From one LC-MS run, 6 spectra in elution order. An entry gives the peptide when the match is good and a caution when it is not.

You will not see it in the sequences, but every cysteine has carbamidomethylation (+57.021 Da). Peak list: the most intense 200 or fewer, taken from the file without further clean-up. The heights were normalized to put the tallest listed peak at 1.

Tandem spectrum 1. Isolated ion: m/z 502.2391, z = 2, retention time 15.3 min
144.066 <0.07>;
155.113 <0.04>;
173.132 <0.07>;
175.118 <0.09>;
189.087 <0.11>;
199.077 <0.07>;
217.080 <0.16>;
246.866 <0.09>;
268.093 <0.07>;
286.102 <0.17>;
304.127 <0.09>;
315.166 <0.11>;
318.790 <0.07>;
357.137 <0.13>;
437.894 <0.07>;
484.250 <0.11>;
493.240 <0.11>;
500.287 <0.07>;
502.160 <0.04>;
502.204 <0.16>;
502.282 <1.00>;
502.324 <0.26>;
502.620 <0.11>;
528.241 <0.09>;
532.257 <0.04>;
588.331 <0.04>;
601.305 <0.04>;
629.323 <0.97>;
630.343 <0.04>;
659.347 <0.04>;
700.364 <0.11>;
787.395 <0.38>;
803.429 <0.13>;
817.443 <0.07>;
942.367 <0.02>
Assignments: 175.118 [y1+] | 629.323 [y5+] | 315.166 [y5++] | 700.364 [y6+] | 787.395 [y7+] | 217.080 [b2+] | 286.102 [b3-H2O+] | 357.137 [b4-H2O+] | 189.087 [a2+] | 493.240 [parent-H2O++]
Leading candidate: DTSAPEEVR
Certainty: 0.85
Other contenders: other - 0.15
Bonds covered: 4 of 8; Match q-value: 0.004; Order taken from the database: D1-T2, P5-V8

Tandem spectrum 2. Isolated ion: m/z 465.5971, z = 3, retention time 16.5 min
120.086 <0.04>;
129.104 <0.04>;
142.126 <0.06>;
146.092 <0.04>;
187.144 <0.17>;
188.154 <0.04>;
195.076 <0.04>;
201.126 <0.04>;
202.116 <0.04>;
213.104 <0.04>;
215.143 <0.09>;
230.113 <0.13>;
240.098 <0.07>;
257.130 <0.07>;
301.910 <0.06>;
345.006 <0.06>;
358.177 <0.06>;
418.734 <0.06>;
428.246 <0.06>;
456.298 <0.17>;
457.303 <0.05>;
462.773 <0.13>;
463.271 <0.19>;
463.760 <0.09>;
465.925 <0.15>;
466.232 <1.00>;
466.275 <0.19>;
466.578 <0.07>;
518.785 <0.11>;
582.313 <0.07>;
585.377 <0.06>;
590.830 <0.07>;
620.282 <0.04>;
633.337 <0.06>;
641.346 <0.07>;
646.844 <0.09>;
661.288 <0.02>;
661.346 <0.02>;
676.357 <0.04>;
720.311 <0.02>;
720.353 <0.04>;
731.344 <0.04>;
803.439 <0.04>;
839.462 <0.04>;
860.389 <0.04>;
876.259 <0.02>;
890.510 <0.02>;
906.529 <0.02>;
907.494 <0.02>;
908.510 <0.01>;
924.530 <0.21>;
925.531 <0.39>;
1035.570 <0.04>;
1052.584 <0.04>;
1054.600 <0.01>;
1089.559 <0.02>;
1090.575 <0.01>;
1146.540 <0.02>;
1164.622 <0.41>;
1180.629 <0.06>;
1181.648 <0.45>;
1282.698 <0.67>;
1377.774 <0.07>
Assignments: 456.298 [y4+] | 924.530 [y8+] | 462.773 [y8++] | 1052.584 [y9+] | 1180.629 [y10+] | 590.830 [y10++] | 641.346 [y11++] | 215.143 [b2+] | 518.785 [b9++] | 906.529 [y8-H2O+] | 907.494 [y8-NH3+] | 1035.570 [y9-NH3+] | 582.313 [y10-NH3++] | 1089.559 [b10-H2O+] | 187.144 [a2+] | 457.303 [y4+ isotope]
Leading candidate: ITQQPNEKPALR
Certainty: 0.85
Other contenders: other - 0.15
Bonds covered: 6 of 11; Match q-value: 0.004; Order taken from the database: P5-K8, A10-R12

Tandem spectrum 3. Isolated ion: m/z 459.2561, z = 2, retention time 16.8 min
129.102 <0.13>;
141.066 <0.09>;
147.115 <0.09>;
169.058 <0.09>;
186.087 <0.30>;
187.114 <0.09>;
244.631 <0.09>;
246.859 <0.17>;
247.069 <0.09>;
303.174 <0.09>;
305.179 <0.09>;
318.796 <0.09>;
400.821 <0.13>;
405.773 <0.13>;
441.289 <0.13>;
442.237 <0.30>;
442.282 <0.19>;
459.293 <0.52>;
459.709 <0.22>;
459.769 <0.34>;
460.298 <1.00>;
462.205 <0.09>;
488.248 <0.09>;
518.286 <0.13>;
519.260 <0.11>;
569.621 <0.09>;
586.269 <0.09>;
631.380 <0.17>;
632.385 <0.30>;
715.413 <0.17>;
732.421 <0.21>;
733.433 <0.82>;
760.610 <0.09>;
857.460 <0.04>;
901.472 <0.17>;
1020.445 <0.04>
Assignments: 147.115 [y1+] | 305.179 [y3+] | 518.286 [y5+] | 631.380 [y6+] | 732.421 [y7+] | 186.087 [b2+] | 129.102 [y1-H2O+] | 169.058 [b2-NH3+]
Leading candidate: GQTINVGTK
Certainty: 0.90
Bonds covered: 5 of 8; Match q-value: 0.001; Order taken from the database: G1-Q2, N5-V6, G7-T8

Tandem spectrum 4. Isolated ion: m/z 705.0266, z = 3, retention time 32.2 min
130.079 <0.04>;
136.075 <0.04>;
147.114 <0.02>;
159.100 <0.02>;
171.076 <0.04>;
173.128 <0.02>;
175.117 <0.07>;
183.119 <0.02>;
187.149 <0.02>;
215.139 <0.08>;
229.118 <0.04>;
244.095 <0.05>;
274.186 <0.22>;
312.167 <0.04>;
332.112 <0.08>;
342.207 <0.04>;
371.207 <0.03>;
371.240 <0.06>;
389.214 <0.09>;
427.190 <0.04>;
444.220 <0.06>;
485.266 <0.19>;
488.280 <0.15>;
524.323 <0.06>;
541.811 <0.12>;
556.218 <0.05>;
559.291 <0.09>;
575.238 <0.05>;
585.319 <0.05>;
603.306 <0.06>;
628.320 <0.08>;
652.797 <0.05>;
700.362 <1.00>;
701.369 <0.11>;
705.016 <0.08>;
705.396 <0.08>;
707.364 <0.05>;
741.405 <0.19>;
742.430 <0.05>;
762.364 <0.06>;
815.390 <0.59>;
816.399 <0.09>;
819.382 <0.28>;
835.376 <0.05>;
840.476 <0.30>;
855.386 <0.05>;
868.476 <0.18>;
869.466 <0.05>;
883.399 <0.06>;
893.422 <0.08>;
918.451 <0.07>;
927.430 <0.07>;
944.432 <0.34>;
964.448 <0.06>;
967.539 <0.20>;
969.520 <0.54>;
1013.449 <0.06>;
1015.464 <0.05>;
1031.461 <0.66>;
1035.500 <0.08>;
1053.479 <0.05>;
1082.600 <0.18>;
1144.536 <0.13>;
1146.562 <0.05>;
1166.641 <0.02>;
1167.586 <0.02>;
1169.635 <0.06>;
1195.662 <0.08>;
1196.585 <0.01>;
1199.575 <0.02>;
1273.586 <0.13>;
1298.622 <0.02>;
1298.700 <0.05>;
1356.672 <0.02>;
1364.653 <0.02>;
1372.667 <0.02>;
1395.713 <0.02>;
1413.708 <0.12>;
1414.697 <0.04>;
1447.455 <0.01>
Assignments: 147.114 [y1+] | 969.520 [y9+] | 485.266 [y9++] | 1082.600 [y10+] | 541.811 [y10++] | 1169.635 [y11+] | 585.319 [y11++] | 229.118 [b2+] | 944.432 [b8+] | 1031.461 [b9+] | 1144.536 [b10+] | 869.466 [y16-H2O++] | 1013.449 [b9-H2O+]
Leading candidate: IDEKENTNSLGTHEKGNVK
Certainty: 0.45
Other contenders: other - 0.55

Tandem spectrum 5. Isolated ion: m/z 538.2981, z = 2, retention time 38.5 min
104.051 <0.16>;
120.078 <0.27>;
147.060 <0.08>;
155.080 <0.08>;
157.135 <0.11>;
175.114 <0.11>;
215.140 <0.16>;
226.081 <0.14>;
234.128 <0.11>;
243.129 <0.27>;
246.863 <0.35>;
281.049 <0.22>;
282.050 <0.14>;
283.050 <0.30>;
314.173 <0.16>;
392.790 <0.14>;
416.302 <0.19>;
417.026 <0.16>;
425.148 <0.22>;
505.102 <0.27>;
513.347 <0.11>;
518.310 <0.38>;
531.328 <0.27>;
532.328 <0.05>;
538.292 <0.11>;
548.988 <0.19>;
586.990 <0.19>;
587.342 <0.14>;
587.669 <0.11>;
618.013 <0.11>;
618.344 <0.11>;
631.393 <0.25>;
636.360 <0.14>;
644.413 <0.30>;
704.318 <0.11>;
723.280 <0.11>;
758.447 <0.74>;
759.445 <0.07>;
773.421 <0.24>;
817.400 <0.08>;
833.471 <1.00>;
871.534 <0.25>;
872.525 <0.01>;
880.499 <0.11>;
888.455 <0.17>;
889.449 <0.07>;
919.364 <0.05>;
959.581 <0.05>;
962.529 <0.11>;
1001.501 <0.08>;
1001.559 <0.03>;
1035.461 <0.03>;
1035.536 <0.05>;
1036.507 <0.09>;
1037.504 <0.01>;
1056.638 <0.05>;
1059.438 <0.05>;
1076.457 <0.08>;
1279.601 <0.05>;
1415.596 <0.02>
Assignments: 518.310 [y4+] | 631.393 [y5+] | 833.471 [y7+] | 314.173 [b3+] | 215.140 [a2+] | 104.051 [imm. M]
Leading candidate: LEAMLPVFR
Certainty: 0.90
Bonds covered: 4 of 8; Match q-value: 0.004; Order taken from the database: L1-E2, P6-R9

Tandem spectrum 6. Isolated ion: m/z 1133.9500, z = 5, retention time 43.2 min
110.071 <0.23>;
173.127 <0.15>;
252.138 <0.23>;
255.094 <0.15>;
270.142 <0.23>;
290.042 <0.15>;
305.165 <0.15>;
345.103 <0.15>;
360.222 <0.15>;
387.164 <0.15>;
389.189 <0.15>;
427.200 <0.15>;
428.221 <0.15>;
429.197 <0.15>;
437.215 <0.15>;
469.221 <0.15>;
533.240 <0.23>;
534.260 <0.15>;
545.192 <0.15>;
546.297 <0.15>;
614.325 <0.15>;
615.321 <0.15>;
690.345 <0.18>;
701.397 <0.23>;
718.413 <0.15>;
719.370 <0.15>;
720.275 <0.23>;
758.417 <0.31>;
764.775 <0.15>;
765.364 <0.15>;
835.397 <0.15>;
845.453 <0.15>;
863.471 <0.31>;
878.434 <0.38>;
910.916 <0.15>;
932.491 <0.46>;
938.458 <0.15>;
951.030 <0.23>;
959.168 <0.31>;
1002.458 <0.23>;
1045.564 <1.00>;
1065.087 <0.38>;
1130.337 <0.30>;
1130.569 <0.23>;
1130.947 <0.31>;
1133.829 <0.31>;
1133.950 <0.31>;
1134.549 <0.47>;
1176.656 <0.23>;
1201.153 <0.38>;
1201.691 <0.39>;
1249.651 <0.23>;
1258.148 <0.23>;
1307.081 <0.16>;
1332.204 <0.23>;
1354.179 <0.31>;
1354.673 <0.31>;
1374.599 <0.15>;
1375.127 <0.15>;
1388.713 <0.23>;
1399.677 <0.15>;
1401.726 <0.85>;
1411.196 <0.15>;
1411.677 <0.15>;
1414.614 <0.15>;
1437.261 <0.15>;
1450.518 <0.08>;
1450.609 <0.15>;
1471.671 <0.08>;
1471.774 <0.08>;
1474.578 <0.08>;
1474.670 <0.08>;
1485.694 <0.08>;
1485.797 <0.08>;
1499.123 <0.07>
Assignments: no assignments
Leading candidate: not identified

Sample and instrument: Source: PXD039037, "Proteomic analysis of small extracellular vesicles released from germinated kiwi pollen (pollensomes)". Sample from Actinidia chinensis. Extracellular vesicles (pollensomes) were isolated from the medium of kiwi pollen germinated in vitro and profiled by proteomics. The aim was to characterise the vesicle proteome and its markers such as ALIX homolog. EVs pelleted by ultracentrifugation (100000 g) from germination medium, lysed in RIPA, S-trap trypsin digestion, RP-HPLC (C18 microflow) on TripleTOF 6600+, data-dependent acquisition (Top 30). enzyme=trypsin. The measurements were made on TripleTOF 6600.